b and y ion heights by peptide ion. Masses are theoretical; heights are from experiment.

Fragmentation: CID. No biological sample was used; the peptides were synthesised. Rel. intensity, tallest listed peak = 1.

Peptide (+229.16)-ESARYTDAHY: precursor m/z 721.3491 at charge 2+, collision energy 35
```text
* 319.140 <0.05> "y2"
* 359.213 <0.05> "b1"
* 390.177 <0.12> "y3"
* 418.727 <0.02> "b5²⁺"
* 446.245 <0.03> "b2"
* 463.212 <0.01> "y7²⁺"
* 469.251 <0.13> "b6²⁺"
* 505.204 <0.06> "y4"
* 517.282 <0.04> "b3"
* 526.764 <0.99> "b7²⁺"
* 542.246 <0.02> "y9²⁺"
* 562.283 <0.13> "b8²⁺"
* 606.252 <0.05> "y5"
* 630.812 <1.00> "b9²⁺"
* 673.383 <0.08> "b4"
* 769.315 <0.03> "y6"
* 836.446 <0.02> "b5"
* 925.416 <0.01> "y7"
* 937.494 <0.03> "b6"
* 996.453 <0.02> "y8"
* 1052.521 <0.35> "b7"
* 1083.485 <0.07> "y9"
* 1123.558 <0.14> "b8"
```

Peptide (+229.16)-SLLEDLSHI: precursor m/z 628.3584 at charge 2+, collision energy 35
```text
* 269.161 <0.28> "y2"
* 317.202 <0.02> "b1"
* 356.193 <0.13> "y3"
* 357.177 <0.02> "y6²⁺"
* 430.286 <0.03> "b2"
* 469.277 <0.27> "y4"
* 470.261 <0.10> "y8²⁺"
* 543.370 <0.09> "b3"
* 562.811 <1.00> "b8²⁺"
* 584.304 <0.23> "y5"
* 672.413 <0.15> "b4"
* 713.346 <0.02> "y6"
* 787.440 <0.73> "b5"
* 826.430 <0.02> "y7"
* 900.524 <0.40> "b6"
* 939.515 <0.01> "y8"
* 987.556 <1.00> "b7"
```

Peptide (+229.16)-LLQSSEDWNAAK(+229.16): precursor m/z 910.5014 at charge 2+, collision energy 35
```text
* 343.254 <0.23> "b1"
* 376.276 <0.21> "y1"
* 447.313 <0.14> "y2"
* 456.338 <0.22> "b2"
* 518.350 <0.15> "y3"
* 584.397 <0.29> "b3"
* 618.807 <0.01> "y9²⁺"
* 632.393 <0.16> "y4"
* 671.429 <0.15> "b4"
* 682.836 <0.01> "y10²⁺"
* 739.378 <0.01> "y11²⁺"
* 758.461 <0.07> "b5"
* 818.472 <0.96> "y5"
* 887.504 <0.28> "b6"
* 933.499 <0.16> "y6"
* 1002.531 <1.00> "b7"
* 1062.542 <0.10> "y7"
* 1149.574 <0.16> "y8"
* 1188.610 <0.09> "b8"
* 1236.606 <0.31> "y9"
* 1302.653 <0.13> "b9"
* 1364.664 <0.13> "y10"
* 1373.690 <0.13> "b10"
* 1444.727 <0.16> "b11"
* 1477.748 <0.20> "y11"
```

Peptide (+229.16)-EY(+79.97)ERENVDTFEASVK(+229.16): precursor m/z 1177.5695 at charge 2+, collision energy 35
```text
* 359.213 <0.03> "b1"
* 376.276 <0.20> "y1"
* 475.344 <0.08> "y2"
* 505.790 <0.01> "y7²⁺"
* 562.376 <0.11> "y3"
* 563.303 <0.05> "y8²⁺"
* 602.242 <0.02> "b2"
* 615.274 <0.09> "b7²⁺"
* 633.413 <0.22> "y4"
* 672.787 <0.01> "b8²⁺"
* 723.311 <0.02> "b9²⁺"
* 731.285 <0.08> "b3"
* 762.456 <0.07> "y5"
* 796.845 <0.01> "b10²⁺"
* 812.431 <0.04> "y12²⁺"
* 861.367 <0.04> "b11²⁺"
* 876.952 <0.04> "y13²⁺"
* 887.386 <0.09> "b4"
* 896.885 <0.03> "b12²⁺"
* 909.524 <0.07> "y6"
* 940.401 <0.09> "b13²⁺"
* 989.935 <0.06> "b14²⁺"
* 998.467 <0.13> "y14²⁺"
* 1010.572 <0.91> "y7"
* 1016.429 <0.09> "b5"
* 1125.599 <1.00> "y8"
* 1224.667 <0.04> "y9"
* 1229.540 <0.10> "b7"
* 1338.710 <0.07> "y10"
* 1344.567 <0.72> "b8"
* 1445.615 <0.01> "b9"
* 1467.753 <0.04> "y11"
* 1592.683 <0.03> "b10"
* 1623.854 <0.09> "y12"
* 1721.726 <0.12> "b11"
* 1752.897 <0.01> "y13"
* 1792.763 <0.05> "b12"
* 1879.795 <0.03> "b13"
* 1978.863 <0.04> "b14"
* 1995.926 <0.02> "y14"
```

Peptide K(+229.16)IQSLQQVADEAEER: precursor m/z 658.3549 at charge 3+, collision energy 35
```text
* 300.208 <0.01> "b3²⁺"
* 304.162 <0.11> "y2"
* 317.146 <0.03> "y5²⁺"
* 343.724 <0.05> "b4²⁺"
* 400.266 <0.08> "b5²⁺"
* 410.178 <0.03> "y7²⁺"
* 433.204 <0.33> "y3"
* 459.712 <0.14> "y8²⁺"
* 464.295 <0.13> "b6²⁺"
* 471.349 <0.08> "b2"
* 504.241 <0.17> "y4"
* 523.741 <0.05> "y9²⁺"
* 528.324 <0.28> "b7²⁺"
* 577.858 <1.00> "b8²⁺"
* 587.770 <0.29> "y10²⁺"
* 599.408 <0.17> "b3"
* 613.377 <0.58> "b9²⁺"
* 633.284 <0.20> "y5"
* 644.312 <0.24> "y11²⁺"
* 670.890 <0.11> "b10²⁺"
* 686.440 <0.12> "b4"
* 687.828 <0.05> "y12²⁺"
* 735.412 <0.39> "b11²⁺"
* 748.311 <0.37> "y6"
* 751.858 <0.07> "y13²⁺"
* 770.930 <0.62> "b12²⁺"
* 799.524 <0.21> "b5"
* 808.400 <0.07> "y14²⁺"
* 819.348 <0.66> "y7"
* 835.452 <0.28> "b13²⁺"
* 899.973 <0.47> "b14²⁺"
* 918.416 <0.18> "y8"
* 927.582 <0.09> "b6"
* 1046.475 <0.09> "y9"
* 1174.533 <0.05> "y10"
```

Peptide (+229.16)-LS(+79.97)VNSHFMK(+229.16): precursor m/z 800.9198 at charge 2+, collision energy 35
```text
* 343.254 <0.68> "b1"
* 376.276 <1.00> "y1"
* 396.225 <0.17> "y4²⁺"
* 439.741 <0.06> "y5²⁺"
* 474.231 <0.27> "b6²⁺"
* 507.316 <0.61> "y2"
* 510.253 <0.18> "b2"
* 546.297 <0.02> "y7²⁺"
* 547.765 <0.17> "b7²⁺"
* 609.321 <0.25> "b3"
* 613.286 <0.46> "b8²⁺"
* 629.796 <0.30> "y8²⁺"
* 654.385 <0.70> "y3"
* 723.364 <0.83> "b4"
* 878.476 <0.19> "y5"
* 947.455 <0.04> "b6"
* 992.518 <0.88> "y6"
* 1091.587 <0.54> "y7"
* 1094.523 <0.24> "b7"
* 1225.564 <0.31> "b8"
* 1258.585 <0.14> "y8"
```

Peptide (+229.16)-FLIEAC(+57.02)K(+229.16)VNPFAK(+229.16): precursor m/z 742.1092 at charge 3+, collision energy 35
```text
* 346.221 <0.01> "y4²⁺"
* 376.276 <0.12> "y1"
* 377.239 <0.12> "b1"
* 447.313 <0.12> "y2"
* 490.323 <0.15> "b2"
* 594.381 <0.05> "y3"
* 603.407 <0.13> "b3"
* 631.405 <0.06> "y7²⁺"
* 660.891 <0.23> "b7²⁺"
* 691.434 <0.54> "y4"
* 710.425 <0.48> "b8²⁺"
* 711.421 <0.17> "y8²⁺"
* 732.449 <0.18> "b4"
* 746.939 <0.07> "y9²⁺"
* 767.447 <1.00> "b9²⁺"
* 803.486 <0.07> "b5"
* 805.477 <0.27> "y5"
* 811.460 <0.23> "y10²⁺"
* 815.973 <0.05> "b10²⁺"
* 868.003 <0.13> "y11²⁺"
* 889.507 <0.11> "b11²⁺"
* 904.545 <0.08> "y6"
* 925.026 <0.39> "b12²⁺"
* 963.517 <0.03> "b6"
* 1320.775 <0.01> "b7"
* 1419.843 <0.02> "b8"
* 1533.886 <0.02> "b9"
```

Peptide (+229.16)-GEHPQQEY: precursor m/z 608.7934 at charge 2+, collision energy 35
```text
* 182.081 <0.02> "y1"
* 389.706 <0.15> "b5²⁺"
* 416.234 <0.07> "b2"
* 439.182 <0.13> "y3"
* 453.735 <0.35> "b6²⁺"
* 518.256 <0.83> "b7²⁺"
* 553.293 <1.00> "b3"
* 567.241 <0.03> "y4"
* 650.346 <0.03> "b4"
* 664.294 <0.54> "y5"
* 778.405 <0.26> "b5"
* 801.353 <0.02> "y6"
* 906.463 <0.02> "b6"
```

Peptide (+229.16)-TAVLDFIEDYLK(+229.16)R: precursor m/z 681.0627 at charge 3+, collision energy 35
```text
* 331.218 <0.04> "b1"
* 402.255 <0.06> "b2"
* 404.766 <0.80> "y4²⁺"
* 462.279 <0.24> "y5²⁺"
* 501.323 <0.10> "b3"
* 526.801 <0.04> "y6²⁺"
* 583.343 <0.02> "y7²⁺"
* 614.407 <0.11> "b4"
* 645.461 <0.03> "y3"
* 656.877 <1.00> "y8²⁺"
* 714.390 <0.05> "y9²⁺"
* 729.434 <0.50> "b5"
* 770.932 <0.05> "y10²⁺"
* 808.524 <0.06> "y4"
* 820.466 <0.05> "y11²⁺"
* 855.985 <0.10> "y12²⁺"
* 876.503 <0.12> "b6"
* 923.551 <0.03> "y5"
* 934.034 <0.28> "b12²⁺"
* 989.587 <0.05> "b7"
* 1052.594 <0.04> "y6"
* 1118.630 <0.06> "b8"
* 1165.678 <0.01> "y7"
* 1233.656 <0.20> "b9"
* 1312.746 <0.01> "y8"
```

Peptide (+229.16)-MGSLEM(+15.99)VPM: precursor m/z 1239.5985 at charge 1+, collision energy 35
```text
* 505.264 <0.03> "b3"
* 618.348 <0.06> "b4"
* 747.391 <0.19> "b5"
* 894.426 <0.37> "b6"
* 993.495 <1.00> "b7"
* 1090.547 <0.03> "b8"
```

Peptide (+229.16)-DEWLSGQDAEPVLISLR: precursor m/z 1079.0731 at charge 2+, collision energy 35
```text
* 345.197 <0.13> "b1"
* 375.235 <0.06> "y3"
* 474.240 <0.29> "b2"
* 488.319 <0.05> "y4"
* 601.403 <0.07> "y5"
* 660.319 <0.39> "b3"
* 773.403 <0.38> "b4"
* 797.524 <0.75> "y7"
* 842.457 <0.08> "y15²⁺"
* 860.435 <0.20> "b5"
* 917.457 <0.08> "b6"
* 926.567 <0.10> "y8"
* 997.604 <1.00> "y9"
* 1045.515 <0.15> "b7"
* 1112.631 <0.17> "y10"
* 1160.542 <0.75> "b8"
* 1231.579 <0.15> "b9"
* 1240.690 <0.06> "y11"
* 1297.711 <0.31> "y12"
* 1360.622 <0.57> "b10"
* 1384.743 <0.54> "y13"
* 1457.675 <0.01> "b11"
* 1497.827 <0.22> "y14"
* 1556.743 <0.07> "b12"
* 1669.827 <0.05> "b13"
* 1683.906 <0.17> "y15"
* 1782.911 <0.06> "b14"
* 1812.949 <0.11> "y16"
* 1983.027 <0.03> "b16"
```

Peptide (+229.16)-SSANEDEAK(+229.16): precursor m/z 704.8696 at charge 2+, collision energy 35
```text
* 317.202 <0.10> "b1"
* 376.276 <0.24> "y1"
* 404.234 <0.10> "b2"
* 447.313 <0.44> "y2"
* 467.738 <0.11> "y6²⁺"
* 475.271 <0.11> "b3"
* 546.772 <0.02> "y8²⁺"
* 576.355 <0.84> "y3"
* 589.314 <0.12> "b4"
* 718.357 <0.15> "b5"
* 820.425 <0.09> "y5"
* 833.384 <1.00> "b6"
* 934.468 <0.21> "y6"
* 962.426 <0.34> "b7"
* 1005.505 <0.12> "y7"
* 1033.464 <0.16> "b8"
* 1092.537 <0.18> "y8"
```